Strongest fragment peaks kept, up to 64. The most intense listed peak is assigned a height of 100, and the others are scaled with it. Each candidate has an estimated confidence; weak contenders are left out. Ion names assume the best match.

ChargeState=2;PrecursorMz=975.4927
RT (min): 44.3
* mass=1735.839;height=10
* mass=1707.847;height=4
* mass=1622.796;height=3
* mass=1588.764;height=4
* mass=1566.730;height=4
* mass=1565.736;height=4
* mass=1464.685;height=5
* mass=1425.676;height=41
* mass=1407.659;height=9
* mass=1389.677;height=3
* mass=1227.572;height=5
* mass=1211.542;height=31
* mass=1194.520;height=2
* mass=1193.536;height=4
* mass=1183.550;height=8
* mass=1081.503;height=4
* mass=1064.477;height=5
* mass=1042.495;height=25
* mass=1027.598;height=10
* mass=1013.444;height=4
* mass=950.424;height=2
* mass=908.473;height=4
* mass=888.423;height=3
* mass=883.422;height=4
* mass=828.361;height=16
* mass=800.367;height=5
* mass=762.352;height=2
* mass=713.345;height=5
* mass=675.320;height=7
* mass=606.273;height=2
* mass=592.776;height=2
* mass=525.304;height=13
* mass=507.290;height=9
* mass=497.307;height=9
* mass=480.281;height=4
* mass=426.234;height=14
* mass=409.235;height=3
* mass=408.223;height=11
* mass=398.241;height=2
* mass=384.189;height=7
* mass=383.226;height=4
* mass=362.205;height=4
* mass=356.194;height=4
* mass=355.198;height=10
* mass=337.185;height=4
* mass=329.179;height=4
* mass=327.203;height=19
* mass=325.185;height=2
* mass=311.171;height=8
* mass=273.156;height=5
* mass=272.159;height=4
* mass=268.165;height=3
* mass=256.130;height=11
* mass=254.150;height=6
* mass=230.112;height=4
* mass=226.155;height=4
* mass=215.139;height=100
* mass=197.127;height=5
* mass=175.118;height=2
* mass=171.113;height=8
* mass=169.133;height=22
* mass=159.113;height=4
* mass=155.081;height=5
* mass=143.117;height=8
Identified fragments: 143.117 is a2, 155.081 is int(GP), 171.113 is b2, 197.127 is y2-H2O, 215.139 is y2, 254.150 is b3-H2O, 256.130 is int(TGP), 272.159 is b3, 311.171 is b4-H2O, 329.179 is b4, 355.198 is int(VTGP), 362.205 is y3, 384.189 is int(PTGQ), 398.241 is a5, 408.223 is b5-H2O, 426.234 is b5, 497.307 is a6, 507.290 is b6-H2O, 525.304 is b6, 713.345 is y15 2+, 888.423 is y9, 908.473 is b10, 1042.495 is y11, 1227.572 is y13, 1407.659 is y15-H2O, 1425.676 is y15, 1588.764 is b18, 1707.847 is a19, 1735.839 is b19
Likeliest peptide: AVTGPVPTGQPGHSSTGGFPV, 99%
Modifications: none; Calculated monoisotopic mass: 1948.9643 Da; Explained intensity: 62%; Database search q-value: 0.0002; Protein: Squalene/phytoene dehydrogenase (FRAAL1430, Q0RQT5); Protein positions: 568-588; Observed mass: 1948.971 Da; Order taken from the database: A1-V2, P7-T8, G9-Q10, P11-G12, H13-G18, P20-V21

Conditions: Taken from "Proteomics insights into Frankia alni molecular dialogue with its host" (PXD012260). Taxonomy: Frankia alni ACN14a. The sample: strain: ACN14a. Protease for the digest: trypsin. MS used: Q Exactive.